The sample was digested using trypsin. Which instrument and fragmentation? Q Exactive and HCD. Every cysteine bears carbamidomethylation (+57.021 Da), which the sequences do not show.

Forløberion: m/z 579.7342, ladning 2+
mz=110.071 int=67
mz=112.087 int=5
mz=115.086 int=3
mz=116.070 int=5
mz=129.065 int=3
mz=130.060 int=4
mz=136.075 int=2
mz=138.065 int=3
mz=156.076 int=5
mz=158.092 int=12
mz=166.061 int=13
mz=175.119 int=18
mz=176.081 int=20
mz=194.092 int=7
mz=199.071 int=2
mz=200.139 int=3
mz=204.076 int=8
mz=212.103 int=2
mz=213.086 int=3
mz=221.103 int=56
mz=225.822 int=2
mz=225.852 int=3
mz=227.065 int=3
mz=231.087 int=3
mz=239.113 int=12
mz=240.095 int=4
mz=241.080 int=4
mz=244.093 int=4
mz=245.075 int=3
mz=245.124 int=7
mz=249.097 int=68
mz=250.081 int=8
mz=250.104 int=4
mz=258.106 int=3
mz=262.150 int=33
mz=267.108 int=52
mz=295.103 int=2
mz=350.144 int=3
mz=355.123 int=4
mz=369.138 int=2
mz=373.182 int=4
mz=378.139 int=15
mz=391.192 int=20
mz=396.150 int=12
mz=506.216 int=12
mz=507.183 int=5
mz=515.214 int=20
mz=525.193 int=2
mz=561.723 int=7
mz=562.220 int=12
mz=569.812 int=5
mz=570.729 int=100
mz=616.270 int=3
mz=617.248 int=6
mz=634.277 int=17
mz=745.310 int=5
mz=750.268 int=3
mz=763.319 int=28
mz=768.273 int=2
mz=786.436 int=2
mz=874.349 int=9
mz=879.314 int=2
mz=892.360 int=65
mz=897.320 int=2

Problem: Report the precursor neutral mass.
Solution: 1157.454 Da. Working: subtract the proton mass 1.00728 from the m/z, then multiply by 2.

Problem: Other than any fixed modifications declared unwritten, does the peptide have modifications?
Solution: Nope.

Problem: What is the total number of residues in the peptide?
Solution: It contains 9 residues.

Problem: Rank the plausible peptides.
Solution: EHEEQDESR
Estimated probability: 99%

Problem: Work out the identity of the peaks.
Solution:
570.729: parent-H2O++
249.097: b2-H2O+
110.071: imm(H)
892.360: y7+
267.108: b2+
262.150: y2+
763.319: y6+
391.192: y3+
515.214: y8++
175.119: y1+
634.277: y5+
378.139: b3-H2O+
396.150: b3+
239.113: a2+
158.092: y1-NH3+
506.216: y4+
874.349: y7-H2O+
245.124: y2-NH3+
617.248: y5-NH3+
507.183: b4-H2O+
745.310: y6-H2O+
112.087: imm(R-NH3)
240.095: int EQ-H2O
244.093: int QD
373.182: y3-H2O+
227.065: int DE-H2O
245.075: int DE
750.268: b6-H2O+
258.106: int EQ
616.270: y5-H2O+
879.314: b7-H2O+
897.320: b7+
525.193: b4+
768.273: b6+

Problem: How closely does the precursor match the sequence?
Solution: Calculation gives m/z 579.7365, hence an error of -4.0 ppm.